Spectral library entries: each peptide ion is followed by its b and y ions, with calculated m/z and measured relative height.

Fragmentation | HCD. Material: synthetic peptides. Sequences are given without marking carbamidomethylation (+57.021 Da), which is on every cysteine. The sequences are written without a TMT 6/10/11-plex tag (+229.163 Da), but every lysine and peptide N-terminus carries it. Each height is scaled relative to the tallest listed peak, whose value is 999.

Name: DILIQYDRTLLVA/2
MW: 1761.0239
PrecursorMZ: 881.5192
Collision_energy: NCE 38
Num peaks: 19
189.12 60 y(2)+
345.20 999 b(1)+
458.28 539 b(2)+
571.37 669 b(3)+
623.85 90 b(8)++
672.44 440 y(6)+
674.38 110 b(9)++
684.45 430 b(4)+
730.92 150 b(10)++
787.47 260 y(7)+
812.51 290 b(5)+
837.00 80 b(12)++
950.53 80 y(8)+
975.57 110 b(6)+
1078.59 140 y(9)+
1090.60 130 b(7)+
1191.67 130 y(10)+
1304.76 130 y(11)+
1417.84 220 y(12)+

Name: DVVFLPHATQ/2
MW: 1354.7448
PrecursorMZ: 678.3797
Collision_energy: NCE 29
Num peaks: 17
147.08 130 y(1)+
248.12 50 y(2)+
319.16 40 y(3)+
345.20 80 b(1)+
444.27 70 b(2)+
456.22 60 y(4)+
519.30 949 b(7)++
543.33 120 b(3)+
553.27 390 y(5)+
554.82 859 b(8)++
605.35 599 b(9)++
666.36 30 y(6)+
690.40 450 b(4)+
803.49 999 b(5)+
813.43 20 y(7)+
900.54 50 b(6)+
1037.60 80 b(7)+

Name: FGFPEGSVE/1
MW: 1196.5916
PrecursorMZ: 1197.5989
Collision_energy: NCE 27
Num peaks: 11
377.24 150 b(1)+
434.26 110 b(2)+
581.33 999 b(3)+
617.28 330 y(6)+
678.38 40 b(4)+
764.35 80 y(7)+
807.42 450 b(5)+
821.37 60 y(8)+
864.45 160 b(6)+
951.48 360 b(7)+
1050.55 529 b(8)+

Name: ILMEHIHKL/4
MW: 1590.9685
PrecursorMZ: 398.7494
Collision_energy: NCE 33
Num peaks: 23
132.10 40 y(1)+
292.86 30 y(5)+++
313.71 150 y(3)++
343.25 999 b(1)+
368.55 40 b(7)+++
370.26 90 y(4)++
379.55 10 y(7)+++
427.24 240 b(5)++
438.78 190 y(5)++
456.34 789 b(2)+
483.79 40 b(6)++
487.63 30 b(8)+++
489.36 430 y(2)+
503.31 140 y(6)++
552.32 20 b(7)++
568.83 140 y(7)++
587.38 140 b(3)+
625.37 20 y(8)++
626.42 519 y(3)+
716.42 160 b(4)+
739.50 150 y(4)+
853.48 50 b(5)+
966.56 20 b(6)+

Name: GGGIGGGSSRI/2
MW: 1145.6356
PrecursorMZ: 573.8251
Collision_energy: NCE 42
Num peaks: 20
132.10 160 y(1)+
287.19 390 b(1)+
288.20 150 y(2)+
344.21 240 b(2)+
375.24 90 y(3)+
401.23 859 b(3)+
462.27 50 y(4)+
508.28 939 b(10)++
514.32 999 b(4)+
519.29 80 y(5)+
571.34 649 b(5)+
576.31 90 y(6)+
628.36 589 b(6)+
633.33 380 y(7)+
685.38 899 b(7)+
746.42 70 y(8)+
772.42 509 b(8)+
803.44 90 y(9)+
859.45 420 b(9)+
860.46 310 y(10)+

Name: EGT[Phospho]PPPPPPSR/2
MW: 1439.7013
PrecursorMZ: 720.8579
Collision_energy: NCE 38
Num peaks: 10
175.12 90 y(1)+
325.68 10 y(6)++
359.21 100 b(1)+
416.23 50 b(2)+
456.26 40 y(4)+
553.31 60 y(5)+
597.25 30 b(3)+
650.36 170 y(6)+
747.41 120 y(7)+
844.47 999 y(8)+

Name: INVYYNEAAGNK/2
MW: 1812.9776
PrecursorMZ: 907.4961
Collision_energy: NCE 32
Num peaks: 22
343.25 839 b(1)+
376.28 500 y(1)+
457.30 969 b(2)+
490.32 220 y(2)+
547.34 769 y(3)+
556.37 999 b(3)+
618.38 589 y(4)+
689.41 649 y(5)+
719.43 859 b(4)+
818.46 310 y(6)+
882.49 440 b(5)+
932.50 599 y(7)+
996.54 290 b(6)+
1095.56 679 y(8)+
1125.58 450 b(7)+
1196.61 330 b(8)+
1258.63 739 y(9)+
1267.65 240 b(9)+
1324.67 100 b(10)+
1357.69 200 y(10)+
1438.72 130 b(11)+
1471.74 519 y(11)+

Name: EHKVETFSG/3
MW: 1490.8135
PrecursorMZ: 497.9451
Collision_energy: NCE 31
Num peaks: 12
163.07 360 y(2)+
248.64 50 b(2)++
310.14 50 y(3)+
359.21 30 b(1)+
411.19 20 y(4)+
427.27 370 b(3)++
476.80 300 b(4)++
496.27 20 b(2)+
498.78 290 y(7)++
541.32 769 b(5)++
591.85 999 b(6)++
665.38 460 b(7)++

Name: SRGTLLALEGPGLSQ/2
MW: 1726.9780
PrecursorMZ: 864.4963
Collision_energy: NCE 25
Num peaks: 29
147.08 150 y(1)+
234.11 340 y(2)+
317.20 30 b(1)+
347.19 50 y(3)+
464.79 30 b(7)++
473.30 50 b(2)+
501.27 509 y(5)+
521.33 90 b(8)++
530.32 20 b(3)+
558.29 759 y(6)+
585.86 340 b(9)++
614.37 210 b(10)++
631.37 30 b(4)+
662.89 80 b(11)++
687.33 120 y(7)+
691.40 649 b(12)++
744.46 80 b(5)+
747.95 999 b(13)++
791.46 769 b(14)++
857.54 150 b(6)+
871.45 50 y(9)+
928.58 130 b(7)+
984.54 20 y(10)+
1041.66 140 b(8)+
1170.70 310 b(9)+
1227.73 160 b(10)+
1381.80 20 b(12)+
1494.88 30 b(13)+
1581.92 10 b(14)+

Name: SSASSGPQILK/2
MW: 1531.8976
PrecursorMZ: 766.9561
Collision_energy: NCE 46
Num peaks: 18
317.20 739 b(1)+
376.28 879 y(1)+
404.23 999 b(2)+
475.27 849 b(3)+
489.36 669 y(2)+
562.30 839 b(4)+
602.44 230 y(3)+
649.34 639 b(5)+
706.36 959 b(6)+
730.50 40 y(4)+
803.41 70 b(7)+
827.56 120 y(5)+
884.58 100 y(6)+
931.47 549 b(8)+
971.61 40 y(7)+
1044.55 70 b(9)+
1058.64 20 y(8)+
1157.64 20 b(10)+